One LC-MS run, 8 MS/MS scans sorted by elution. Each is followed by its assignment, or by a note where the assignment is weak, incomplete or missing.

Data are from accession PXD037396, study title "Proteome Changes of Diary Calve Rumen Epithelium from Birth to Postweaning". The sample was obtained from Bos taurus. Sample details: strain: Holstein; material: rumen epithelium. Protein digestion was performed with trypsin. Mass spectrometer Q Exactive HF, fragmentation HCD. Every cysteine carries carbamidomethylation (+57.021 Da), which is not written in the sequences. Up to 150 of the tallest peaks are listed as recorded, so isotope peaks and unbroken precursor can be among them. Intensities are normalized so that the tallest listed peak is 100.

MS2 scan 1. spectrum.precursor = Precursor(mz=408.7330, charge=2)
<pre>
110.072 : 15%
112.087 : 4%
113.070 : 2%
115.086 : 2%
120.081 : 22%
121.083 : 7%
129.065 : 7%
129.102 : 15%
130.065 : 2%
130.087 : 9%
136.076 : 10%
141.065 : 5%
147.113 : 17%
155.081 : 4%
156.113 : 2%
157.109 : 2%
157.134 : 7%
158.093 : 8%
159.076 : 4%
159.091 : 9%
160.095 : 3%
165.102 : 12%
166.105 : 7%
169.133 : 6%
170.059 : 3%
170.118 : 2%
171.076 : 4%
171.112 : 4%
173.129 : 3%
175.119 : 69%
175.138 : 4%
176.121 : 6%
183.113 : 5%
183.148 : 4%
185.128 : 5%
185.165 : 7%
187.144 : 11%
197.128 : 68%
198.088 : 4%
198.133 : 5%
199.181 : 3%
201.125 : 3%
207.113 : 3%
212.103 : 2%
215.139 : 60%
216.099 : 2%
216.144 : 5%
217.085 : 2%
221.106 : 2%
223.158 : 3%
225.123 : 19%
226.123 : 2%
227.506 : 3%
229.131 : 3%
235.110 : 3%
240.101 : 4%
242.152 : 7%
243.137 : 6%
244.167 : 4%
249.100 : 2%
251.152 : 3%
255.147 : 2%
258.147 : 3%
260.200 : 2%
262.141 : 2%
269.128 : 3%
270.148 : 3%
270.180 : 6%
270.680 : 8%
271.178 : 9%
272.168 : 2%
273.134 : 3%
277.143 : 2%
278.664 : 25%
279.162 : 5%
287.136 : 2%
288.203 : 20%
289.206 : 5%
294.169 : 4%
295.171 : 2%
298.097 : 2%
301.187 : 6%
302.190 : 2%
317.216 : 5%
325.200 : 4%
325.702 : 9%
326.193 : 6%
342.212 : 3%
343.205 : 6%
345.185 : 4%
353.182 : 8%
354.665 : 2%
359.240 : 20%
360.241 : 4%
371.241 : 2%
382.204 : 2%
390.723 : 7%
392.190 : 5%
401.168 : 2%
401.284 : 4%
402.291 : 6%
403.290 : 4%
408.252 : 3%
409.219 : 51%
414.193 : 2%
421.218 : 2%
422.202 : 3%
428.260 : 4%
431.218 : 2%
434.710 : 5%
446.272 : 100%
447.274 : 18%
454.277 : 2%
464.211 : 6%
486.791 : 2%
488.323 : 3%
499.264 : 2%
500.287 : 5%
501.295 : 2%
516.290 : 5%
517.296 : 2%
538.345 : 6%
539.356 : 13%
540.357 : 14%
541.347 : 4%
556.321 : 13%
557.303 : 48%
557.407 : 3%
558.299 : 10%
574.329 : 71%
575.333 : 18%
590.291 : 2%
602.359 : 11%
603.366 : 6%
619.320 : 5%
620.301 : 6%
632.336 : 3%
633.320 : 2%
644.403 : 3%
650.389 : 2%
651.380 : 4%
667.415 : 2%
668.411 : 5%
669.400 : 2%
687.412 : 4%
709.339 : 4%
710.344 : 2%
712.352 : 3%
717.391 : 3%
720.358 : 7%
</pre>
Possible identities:
1. ELQSALR (0.98)
Theoretical neutral mass: 815.4501 Da | Share of listed intensity explained: 48% | Bonds covered: 6 of 6
Peak identities: 175.119 = y1; 288.203 = y2; 359.240 = y3; 446.272 = y4; 574.329 = y5; 687.412 = y6; 243.137 = b2; 157.109 = y1-H2O; 158.093 = y1-NH3; 271.178 = y2-NH3; 342.212 = y3-NH3; 428.260 = y4-H2O; 556.321 = y5-H2O; 557.303 = y5-NH3; 278.664 = y5-H2O++; 669.400 = y6-H2O; 225.123 = b2-H2O; 353.182 = b3-H2O; 215.139 = a2; 141.065 = internal-SA-H2O; 157.134 = internal-AL-CO; 159.076 = internal-SA; 185.128 = internal-AL; 198.088 = internal-QS-H2O; 216.099 = internal-QS; 242.152 = internal-LQ; 287.136 = internal-QSA; 112.087 = R-NH3 immonium; 176.121 = y1 13C; 216.144 = a2 13C; 279.162 = y5-H2O++ 13C; 289.206 = y2 13C; 360.241 = y3 13C; 447.274 = y4 13C; 575.333 = y5 13C

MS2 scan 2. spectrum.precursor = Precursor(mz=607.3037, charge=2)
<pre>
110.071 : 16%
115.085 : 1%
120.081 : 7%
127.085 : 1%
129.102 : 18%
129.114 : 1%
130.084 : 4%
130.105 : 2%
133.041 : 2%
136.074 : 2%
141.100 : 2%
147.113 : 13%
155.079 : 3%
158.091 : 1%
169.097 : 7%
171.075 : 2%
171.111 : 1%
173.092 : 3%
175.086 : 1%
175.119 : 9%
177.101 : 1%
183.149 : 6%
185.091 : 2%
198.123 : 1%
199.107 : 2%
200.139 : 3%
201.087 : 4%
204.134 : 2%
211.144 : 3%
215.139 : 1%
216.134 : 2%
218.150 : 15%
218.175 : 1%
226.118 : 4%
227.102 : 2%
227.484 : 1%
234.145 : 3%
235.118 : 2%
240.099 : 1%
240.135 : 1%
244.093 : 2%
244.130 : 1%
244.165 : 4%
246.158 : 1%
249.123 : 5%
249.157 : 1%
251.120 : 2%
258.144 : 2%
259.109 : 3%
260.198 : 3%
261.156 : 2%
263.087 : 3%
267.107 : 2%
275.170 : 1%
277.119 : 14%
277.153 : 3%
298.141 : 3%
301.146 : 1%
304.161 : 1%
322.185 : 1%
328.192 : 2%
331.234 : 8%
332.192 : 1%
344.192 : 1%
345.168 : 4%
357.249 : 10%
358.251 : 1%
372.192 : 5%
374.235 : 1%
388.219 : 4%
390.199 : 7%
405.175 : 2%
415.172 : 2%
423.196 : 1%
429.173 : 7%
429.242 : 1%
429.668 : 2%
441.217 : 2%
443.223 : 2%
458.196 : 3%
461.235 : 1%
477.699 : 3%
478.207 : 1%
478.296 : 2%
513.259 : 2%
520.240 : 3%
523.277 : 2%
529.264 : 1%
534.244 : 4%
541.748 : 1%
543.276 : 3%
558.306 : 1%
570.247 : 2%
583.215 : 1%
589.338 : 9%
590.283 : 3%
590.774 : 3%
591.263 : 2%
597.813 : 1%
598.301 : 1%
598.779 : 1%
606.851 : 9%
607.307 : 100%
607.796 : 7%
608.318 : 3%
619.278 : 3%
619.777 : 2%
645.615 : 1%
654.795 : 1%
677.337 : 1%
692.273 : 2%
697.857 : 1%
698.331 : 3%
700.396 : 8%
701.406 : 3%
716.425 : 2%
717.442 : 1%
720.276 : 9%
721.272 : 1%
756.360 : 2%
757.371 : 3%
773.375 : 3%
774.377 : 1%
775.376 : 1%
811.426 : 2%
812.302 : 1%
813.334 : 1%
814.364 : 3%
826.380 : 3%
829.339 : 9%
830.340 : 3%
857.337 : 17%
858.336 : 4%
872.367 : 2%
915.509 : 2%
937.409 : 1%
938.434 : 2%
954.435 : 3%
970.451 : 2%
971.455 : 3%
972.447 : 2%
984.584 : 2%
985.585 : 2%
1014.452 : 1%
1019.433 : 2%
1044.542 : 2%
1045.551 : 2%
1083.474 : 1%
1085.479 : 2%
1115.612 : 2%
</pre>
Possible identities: no reliable match

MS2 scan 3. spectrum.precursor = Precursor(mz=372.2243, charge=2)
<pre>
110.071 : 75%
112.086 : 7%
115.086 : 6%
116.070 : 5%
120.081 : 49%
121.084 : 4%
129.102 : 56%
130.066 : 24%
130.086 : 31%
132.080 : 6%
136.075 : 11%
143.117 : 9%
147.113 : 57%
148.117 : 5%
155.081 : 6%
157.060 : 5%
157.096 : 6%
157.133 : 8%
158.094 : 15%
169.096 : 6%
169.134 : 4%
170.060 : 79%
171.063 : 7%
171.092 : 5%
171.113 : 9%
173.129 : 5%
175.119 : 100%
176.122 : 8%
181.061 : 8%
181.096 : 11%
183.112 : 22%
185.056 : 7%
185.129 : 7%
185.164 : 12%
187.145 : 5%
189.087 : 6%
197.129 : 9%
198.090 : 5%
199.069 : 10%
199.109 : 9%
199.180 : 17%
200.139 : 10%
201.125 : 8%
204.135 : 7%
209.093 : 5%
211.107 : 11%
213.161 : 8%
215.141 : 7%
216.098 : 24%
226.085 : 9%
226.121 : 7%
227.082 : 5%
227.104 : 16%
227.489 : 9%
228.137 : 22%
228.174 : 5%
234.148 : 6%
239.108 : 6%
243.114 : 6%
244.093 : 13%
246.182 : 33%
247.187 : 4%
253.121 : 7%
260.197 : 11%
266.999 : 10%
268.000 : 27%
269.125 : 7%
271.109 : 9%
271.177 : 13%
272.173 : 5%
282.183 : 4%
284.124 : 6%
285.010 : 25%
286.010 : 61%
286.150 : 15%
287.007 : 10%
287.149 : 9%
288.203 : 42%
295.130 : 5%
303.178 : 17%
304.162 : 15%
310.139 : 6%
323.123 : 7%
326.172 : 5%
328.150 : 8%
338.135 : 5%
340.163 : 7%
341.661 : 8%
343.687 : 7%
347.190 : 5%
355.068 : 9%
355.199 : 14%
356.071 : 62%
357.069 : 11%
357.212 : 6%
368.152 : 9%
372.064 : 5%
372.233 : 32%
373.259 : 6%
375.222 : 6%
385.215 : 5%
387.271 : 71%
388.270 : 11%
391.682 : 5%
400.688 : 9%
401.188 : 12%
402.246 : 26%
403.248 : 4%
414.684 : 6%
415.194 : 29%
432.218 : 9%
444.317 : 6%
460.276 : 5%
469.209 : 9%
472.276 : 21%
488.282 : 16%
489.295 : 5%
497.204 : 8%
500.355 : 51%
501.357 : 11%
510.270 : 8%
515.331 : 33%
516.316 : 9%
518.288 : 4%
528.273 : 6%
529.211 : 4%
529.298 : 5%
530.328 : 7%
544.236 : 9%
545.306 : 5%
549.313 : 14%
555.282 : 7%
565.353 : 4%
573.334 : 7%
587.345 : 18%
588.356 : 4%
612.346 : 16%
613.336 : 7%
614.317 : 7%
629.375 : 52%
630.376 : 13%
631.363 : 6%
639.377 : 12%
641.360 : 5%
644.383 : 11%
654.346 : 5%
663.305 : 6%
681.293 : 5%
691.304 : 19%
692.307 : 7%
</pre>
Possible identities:
1. LGGDLLR (0.50)
2. GVAEVLR (0.10)
Peak identities (top candidate): 175.119 = y1; 288.203 = y2; 516.316 = y4; 573.334 = y5; 171.113 = b2; 228.137 = b3; 158.094 = y1-NH3; 271.177 = y2-NH3; 612.346 = y6-H2O; 613.336 = y6-NH3; 143.117 = a2; 200.139 = a3; 112.086 = R-NH3 immonium; 176.122 = y1 13C

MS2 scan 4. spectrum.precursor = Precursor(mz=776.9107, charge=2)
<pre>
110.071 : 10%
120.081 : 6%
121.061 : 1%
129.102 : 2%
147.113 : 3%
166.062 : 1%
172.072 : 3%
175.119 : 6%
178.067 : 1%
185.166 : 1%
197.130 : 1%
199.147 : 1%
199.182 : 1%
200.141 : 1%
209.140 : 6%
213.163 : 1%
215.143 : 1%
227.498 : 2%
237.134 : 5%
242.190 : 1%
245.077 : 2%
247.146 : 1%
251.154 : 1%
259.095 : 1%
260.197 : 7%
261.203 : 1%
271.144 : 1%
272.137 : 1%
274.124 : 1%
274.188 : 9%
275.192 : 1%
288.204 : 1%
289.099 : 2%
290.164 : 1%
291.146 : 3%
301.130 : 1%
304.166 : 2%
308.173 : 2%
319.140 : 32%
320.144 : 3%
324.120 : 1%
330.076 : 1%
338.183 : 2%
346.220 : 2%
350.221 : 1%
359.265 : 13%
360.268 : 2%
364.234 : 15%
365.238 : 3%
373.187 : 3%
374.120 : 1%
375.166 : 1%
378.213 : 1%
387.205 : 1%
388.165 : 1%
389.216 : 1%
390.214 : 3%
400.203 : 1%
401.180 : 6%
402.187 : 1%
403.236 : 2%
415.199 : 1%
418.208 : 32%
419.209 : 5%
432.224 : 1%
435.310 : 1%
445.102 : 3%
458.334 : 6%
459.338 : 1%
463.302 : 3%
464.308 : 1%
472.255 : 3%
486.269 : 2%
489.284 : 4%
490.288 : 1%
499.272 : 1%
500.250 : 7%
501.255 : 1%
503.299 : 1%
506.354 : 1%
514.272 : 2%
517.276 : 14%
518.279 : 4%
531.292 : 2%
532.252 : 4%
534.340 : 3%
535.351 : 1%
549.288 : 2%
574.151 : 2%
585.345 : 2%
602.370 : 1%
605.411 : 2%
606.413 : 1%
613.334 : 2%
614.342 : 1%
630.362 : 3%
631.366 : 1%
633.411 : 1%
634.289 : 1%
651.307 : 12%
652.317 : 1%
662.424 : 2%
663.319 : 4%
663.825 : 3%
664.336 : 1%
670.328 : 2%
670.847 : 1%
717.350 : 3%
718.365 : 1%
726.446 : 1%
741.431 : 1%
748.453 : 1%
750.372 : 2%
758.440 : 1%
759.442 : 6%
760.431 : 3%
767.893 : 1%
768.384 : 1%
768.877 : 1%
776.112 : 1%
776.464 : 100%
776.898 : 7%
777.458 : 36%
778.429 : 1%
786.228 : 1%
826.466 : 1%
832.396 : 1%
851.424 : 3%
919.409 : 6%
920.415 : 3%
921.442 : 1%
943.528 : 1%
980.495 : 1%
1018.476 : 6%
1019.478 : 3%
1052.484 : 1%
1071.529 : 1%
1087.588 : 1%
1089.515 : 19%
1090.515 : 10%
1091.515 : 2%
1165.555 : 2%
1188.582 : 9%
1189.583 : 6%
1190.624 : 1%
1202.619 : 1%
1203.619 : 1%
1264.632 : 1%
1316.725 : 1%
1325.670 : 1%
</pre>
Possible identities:
1. LLHVAVSDVNDDVR picked at isotope +1 (0.90)
Theoretical neutral mass: 1550.8053 Da | Share of listed intensity explained: 23% | Bonds covered: 9 of 13
Peak identities: 175.119 = y1; 274.188 = y2; 389.216 = y3; 717.350 = y6; 919.409 = y8; 1018.476 = y9; 1089.515 = y10; 1188.582 = y11; 663.319 = y12++; 364.234 = b3; 463.302 = b4; 534.340 = b5; 633.411 = b6; 346.220 = b3-H2O; 199.182 = a2; 435.310 = a4; 605.411 = a6; 767.893 = parent-NH3++; 308.173 = internal-HVA; 350.221 = internal-LHV; 110.071 = H immonium; 275.192 = y2 13C; 365.238 = b3 13C; 464.308 = b4 13C; 606.413 = a6 13C; 663.825 = y12++ 13C; 920.415 = y8 13C; 1019.478 = y9 13C; 1090.515 = y10 13C; 1091.515 = y10 13C2; 1189.583 = y11 13C

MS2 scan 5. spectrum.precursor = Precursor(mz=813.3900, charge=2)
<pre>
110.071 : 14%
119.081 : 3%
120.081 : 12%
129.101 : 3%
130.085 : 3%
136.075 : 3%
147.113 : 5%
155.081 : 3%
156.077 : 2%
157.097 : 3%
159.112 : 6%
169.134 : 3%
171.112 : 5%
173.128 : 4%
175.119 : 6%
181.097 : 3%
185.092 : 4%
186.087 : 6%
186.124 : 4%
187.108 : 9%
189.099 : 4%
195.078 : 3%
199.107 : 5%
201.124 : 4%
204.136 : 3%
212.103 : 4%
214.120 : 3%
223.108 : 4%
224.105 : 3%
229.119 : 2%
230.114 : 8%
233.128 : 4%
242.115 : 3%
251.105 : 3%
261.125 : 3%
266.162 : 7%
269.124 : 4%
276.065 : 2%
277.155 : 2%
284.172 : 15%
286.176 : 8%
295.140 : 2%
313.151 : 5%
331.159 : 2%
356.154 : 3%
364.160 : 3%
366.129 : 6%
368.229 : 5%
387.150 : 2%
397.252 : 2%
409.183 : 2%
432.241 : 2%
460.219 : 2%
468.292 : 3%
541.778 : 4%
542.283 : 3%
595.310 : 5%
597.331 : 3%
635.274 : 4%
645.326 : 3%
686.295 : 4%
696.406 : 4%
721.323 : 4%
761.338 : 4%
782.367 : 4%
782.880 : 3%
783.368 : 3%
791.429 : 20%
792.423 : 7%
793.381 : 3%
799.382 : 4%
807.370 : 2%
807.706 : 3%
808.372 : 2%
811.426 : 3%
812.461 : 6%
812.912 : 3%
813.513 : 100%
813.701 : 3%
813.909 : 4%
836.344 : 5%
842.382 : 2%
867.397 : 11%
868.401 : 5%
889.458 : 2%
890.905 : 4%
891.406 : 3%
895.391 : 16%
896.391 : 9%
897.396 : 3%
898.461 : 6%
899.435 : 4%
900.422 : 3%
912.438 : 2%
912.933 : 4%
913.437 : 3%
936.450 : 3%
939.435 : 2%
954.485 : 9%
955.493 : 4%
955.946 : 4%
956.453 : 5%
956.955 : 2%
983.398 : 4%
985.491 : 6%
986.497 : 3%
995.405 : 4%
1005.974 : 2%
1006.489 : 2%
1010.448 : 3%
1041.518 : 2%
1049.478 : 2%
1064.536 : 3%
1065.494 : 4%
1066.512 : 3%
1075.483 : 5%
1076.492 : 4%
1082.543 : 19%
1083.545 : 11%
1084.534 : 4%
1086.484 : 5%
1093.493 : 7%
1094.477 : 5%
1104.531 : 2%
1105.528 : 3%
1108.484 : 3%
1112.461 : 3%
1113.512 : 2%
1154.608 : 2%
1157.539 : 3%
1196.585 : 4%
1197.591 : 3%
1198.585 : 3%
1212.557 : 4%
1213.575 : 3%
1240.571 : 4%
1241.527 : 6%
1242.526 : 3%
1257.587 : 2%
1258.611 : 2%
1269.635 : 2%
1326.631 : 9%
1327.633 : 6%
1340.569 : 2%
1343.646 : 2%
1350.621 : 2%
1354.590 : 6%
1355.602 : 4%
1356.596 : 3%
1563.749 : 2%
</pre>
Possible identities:
1. GGGQGDSLYPVGYLDK (0.55)
Peak identities: 147.113 = y1; 595.310 = y5; 791.429 = y7; 954.485 = y8; 1154.608 = y10; 1269.635 = y11; 1326.631 = y12; 129.101 = y1-H2O; 130.085 = y1-NH3; 136.075 = Y immonium; 955.493 = y8 13C; 1327.633 = y12 13C

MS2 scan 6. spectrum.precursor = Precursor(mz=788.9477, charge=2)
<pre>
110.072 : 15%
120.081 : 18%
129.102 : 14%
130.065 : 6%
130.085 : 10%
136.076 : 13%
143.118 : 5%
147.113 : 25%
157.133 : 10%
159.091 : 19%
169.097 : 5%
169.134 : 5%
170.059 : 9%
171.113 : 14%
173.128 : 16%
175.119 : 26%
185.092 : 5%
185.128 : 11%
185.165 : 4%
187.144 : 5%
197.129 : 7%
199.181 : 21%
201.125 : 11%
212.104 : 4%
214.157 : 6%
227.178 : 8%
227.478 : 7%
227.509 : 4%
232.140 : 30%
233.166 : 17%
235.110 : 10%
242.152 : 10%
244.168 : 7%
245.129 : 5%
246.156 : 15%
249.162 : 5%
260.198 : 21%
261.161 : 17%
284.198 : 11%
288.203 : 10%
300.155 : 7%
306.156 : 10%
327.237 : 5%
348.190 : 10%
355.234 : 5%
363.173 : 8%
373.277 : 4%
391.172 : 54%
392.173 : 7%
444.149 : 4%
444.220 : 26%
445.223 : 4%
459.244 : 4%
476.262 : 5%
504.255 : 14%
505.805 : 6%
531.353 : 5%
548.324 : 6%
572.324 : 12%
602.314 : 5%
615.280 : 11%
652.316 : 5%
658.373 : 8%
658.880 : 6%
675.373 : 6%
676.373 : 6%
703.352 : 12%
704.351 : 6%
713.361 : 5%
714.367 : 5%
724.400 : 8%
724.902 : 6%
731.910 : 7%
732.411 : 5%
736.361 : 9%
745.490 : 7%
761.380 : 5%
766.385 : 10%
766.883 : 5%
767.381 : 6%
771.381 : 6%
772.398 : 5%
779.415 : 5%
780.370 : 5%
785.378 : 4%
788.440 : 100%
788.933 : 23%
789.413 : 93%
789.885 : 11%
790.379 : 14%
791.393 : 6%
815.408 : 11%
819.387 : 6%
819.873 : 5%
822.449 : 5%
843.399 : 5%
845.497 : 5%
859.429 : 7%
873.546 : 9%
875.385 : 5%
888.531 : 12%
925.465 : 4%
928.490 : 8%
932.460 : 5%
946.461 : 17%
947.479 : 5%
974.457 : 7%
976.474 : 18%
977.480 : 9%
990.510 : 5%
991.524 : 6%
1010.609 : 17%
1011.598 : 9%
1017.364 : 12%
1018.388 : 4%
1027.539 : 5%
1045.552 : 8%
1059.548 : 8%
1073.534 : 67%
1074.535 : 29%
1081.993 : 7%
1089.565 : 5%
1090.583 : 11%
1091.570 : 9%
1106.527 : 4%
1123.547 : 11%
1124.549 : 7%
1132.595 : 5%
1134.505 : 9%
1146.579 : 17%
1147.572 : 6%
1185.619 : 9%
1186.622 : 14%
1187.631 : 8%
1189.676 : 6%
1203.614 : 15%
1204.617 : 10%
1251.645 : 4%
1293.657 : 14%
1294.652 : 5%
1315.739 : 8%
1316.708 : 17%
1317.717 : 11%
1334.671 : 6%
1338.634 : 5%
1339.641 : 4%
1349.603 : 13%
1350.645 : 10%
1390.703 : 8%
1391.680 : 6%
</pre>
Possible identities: no reliable match
Part of the spectrum fits: LGLALEQNADSQFWSMKPDGR (3+, m/z 788.38): 171.113 = b2; 175.119 = y1; 232.140 = y2; 284.198 = b3; 355.234 = b4; 444.220 = y4; 703.352 = y6; 976.474 = y8; 1338.634 = y11

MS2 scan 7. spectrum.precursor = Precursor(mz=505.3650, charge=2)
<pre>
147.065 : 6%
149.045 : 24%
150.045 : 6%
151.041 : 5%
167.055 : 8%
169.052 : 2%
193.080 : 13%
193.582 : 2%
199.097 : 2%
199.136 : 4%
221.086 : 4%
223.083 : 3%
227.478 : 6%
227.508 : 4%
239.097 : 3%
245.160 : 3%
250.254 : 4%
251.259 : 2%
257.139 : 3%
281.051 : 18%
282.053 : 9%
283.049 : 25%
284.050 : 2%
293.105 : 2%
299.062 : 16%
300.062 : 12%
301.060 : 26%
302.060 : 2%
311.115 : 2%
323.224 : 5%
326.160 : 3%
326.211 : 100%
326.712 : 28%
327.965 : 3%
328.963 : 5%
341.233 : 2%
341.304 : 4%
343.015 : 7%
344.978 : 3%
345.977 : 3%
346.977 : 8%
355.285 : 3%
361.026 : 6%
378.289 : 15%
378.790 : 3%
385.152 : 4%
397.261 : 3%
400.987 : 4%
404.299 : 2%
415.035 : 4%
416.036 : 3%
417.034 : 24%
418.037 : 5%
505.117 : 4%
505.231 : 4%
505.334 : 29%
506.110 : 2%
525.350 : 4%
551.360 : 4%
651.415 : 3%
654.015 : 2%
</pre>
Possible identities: none found

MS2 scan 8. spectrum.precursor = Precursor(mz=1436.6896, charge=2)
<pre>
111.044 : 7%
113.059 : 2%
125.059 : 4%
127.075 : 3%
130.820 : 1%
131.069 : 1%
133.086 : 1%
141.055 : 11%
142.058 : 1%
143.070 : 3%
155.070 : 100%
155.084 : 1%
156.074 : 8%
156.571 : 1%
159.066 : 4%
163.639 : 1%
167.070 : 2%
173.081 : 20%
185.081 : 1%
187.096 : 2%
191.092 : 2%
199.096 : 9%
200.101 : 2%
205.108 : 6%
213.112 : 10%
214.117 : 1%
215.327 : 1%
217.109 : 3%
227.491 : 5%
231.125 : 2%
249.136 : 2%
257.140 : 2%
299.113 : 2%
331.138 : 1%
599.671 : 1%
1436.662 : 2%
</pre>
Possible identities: not identified